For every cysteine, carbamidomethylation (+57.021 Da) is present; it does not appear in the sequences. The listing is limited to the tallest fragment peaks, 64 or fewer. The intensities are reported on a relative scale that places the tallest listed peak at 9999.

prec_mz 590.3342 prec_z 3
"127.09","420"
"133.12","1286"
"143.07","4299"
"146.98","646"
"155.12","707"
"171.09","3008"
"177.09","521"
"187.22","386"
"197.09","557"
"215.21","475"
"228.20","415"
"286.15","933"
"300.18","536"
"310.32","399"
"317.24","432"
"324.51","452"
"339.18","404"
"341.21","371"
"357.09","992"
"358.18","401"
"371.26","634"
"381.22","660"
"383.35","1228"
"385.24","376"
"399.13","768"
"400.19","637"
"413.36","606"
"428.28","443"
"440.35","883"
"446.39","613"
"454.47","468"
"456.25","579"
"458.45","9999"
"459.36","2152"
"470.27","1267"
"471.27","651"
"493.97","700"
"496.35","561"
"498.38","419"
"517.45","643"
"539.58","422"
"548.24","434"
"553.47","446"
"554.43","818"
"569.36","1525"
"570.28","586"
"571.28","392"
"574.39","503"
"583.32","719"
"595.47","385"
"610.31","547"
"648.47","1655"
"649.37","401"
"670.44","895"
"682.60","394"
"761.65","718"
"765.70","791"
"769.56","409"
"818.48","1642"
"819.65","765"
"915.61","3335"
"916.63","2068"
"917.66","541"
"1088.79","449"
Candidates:
1) AVVDALITAPGLMAEAVK, 0.99
Chemical formula: C79H137N19O24S
Monoisotopic mass: 1767.9805 Da
Matched intensity: 54%
Bond coverage: 13 of 17
Protein match: Glutamine--fructose-6-phosphate aminotransferase [isomerizing] (glmS, A0AAX3WDS7)
Position in protein: 431-448
Species: Methylorubrum extorquens
Neutral mass: 1767.981 Da
Residues whose order the peaks leave open: A1-V2, V3-D4, A16-K18
Peak labels:
y3	317.24
y4	446.39
y5	517.45
y6	648.47
y7	761.65
y8	818.48
y9	915.61
y9^2+	458.45
y10^2+	493.97
b2	171.09
b4	385.24
b5	456.25
b6	569.36
b7	682.60
y2-H2O	228.20
a2	143.07
b6 13C	570.28
y6 13C	649.37
y8 13C	819.65
y9 13C	916.63

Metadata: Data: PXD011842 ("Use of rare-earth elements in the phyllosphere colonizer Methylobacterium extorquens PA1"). organism=Methylorubrum extorquens PA1. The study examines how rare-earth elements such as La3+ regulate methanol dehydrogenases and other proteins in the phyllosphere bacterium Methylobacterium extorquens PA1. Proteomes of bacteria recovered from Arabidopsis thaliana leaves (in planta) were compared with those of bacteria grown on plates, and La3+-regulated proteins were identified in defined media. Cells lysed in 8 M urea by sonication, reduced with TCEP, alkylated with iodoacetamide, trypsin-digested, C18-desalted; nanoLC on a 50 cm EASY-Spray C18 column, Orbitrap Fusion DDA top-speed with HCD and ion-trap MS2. Recorded for this sample: strain: PA1; material: bacterial cells. The peptides come from proteins digested with trypsin. Instrument used: Orbitrap Fusion. Fragmentation used: HCD. MS2 resolution: low (0.5 m/z tolerance).